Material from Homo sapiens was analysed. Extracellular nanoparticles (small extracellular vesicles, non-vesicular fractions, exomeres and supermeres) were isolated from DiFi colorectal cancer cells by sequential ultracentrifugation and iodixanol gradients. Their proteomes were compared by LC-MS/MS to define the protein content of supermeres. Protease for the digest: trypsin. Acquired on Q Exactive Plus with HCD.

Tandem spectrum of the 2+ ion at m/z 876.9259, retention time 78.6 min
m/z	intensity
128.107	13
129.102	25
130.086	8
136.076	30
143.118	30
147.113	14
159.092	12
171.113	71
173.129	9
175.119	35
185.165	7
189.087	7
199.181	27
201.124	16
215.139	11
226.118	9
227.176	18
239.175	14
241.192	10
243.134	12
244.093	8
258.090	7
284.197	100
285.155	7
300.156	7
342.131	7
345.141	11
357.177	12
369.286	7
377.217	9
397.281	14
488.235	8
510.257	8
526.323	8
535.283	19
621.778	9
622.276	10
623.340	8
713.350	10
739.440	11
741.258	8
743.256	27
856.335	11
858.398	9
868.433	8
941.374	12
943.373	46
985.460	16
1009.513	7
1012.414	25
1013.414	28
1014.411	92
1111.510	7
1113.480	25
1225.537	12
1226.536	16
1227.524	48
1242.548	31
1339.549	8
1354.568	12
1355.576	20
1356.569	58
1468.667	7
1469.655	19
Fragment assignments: no assignments
Peptide: unidentified
Observed mass: 1751.837 Da